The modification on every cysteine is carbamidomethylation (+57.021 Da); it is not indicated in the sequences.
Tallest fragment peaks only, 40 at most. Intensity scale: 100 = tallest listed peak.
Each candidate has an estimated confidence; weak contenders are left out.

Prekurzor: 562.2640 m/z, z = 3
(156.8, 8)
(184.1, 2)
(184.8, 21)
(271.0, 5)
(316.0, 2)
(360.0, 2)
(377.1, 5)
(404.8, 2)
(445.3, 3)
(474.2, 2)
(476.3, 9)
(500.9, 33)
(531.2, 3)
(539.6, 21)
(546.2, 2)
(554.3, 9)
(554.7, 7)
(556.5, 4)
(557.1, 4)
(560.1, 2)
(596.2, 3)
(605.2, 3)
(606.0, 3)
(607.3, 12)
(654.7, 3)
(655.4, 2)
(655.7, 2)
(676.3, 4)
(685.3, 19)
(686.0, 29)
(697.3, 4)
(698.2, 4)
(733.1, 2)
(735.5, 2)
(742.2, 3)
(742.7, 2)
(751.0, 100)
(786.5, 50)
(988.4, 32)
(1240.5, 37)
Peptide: IAMEDHPGVQMVMAR [99%]
Modifications: none | Chemical formula: C70H117N21O21S3 | Calculated mass: 1683.7895 Da | Cleavages seen: 9 of 14 | Residues whose order the peaks leave open: P7-Q10, M13-R15
Explained peaks: 377.1: y3 | 476.3: y4 | 607.3: y5 | 988.4: y9 | 1240.5: y11 | 685.3: y12++ | 751.0: y13++ | 500.9: y13+++ | 786.5: y14++ | 184.8: b2 | 316.0: b3 | 445.3: b4 | 560.1: b5 | 697.3: b6 | 539.6: b10++ | 605.2: b11++ | 654.7: b12++ | 554.3: y10-H2O++ | 676.3: y12-H2O++ | 596.2: b11-H2O++ | 556.5: precursor-H2O+++

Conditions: The sample was sourced from Desulfobacula toluolica Tol2. Experimental condition: strain: Tol2; material: cells. The enzyme used for digestion was trypsin. MS used: Bruker Daltonics amaZon series. Fragment tolerance: 0.5 m/z.